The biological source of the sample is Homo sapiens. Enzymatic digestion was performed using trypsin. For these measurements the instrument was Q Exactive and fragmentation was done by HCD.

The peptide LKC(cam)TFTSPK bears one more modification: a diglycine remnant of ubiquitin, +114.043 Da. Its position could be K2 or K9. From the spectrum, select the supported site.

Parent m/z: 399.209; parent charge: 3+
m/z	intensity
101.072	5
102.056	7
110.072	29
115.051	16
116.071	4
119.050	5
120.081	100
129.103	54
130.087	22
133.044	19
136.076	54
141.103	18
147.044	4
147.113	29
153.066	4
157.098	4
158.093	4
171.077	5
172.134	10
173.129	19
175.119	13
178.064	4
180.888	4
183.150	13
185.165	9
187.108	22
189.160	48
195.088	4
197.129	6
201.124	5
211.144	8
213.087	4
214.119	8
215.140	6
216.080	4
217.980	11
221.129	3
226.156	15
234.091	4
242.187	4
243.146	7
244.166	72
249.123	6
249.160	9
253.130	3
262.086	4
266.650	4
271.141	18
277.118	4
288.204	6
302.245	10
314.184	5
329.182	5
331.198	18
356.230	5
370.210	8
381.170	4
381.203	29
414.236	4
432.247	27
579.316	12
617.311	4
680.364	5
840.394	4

With the modification at K2, the peptide reads LK(gg)C(cam)TFTSPK. Take y1 at 147.113, y2 at 244.166 and y4 at 432.247: this evidence fits K2 and not K9.

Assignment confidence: 0.99
Peaks accounted for: 147.113 y1, 244.166 y2, 331.198 y3, 432.247 y4, 579.316 y5, 680.364 y6, 840.394 y7, 356.230 b2, 617.311 b4, 129.103 y1-H2O, 130.087 y1-NH3, 226.156 y2-H2O, 157.098 y3-H2O²⁺, 414.236 y4-H2O, 120.081 F immonium, 133.044 C(cam) immonium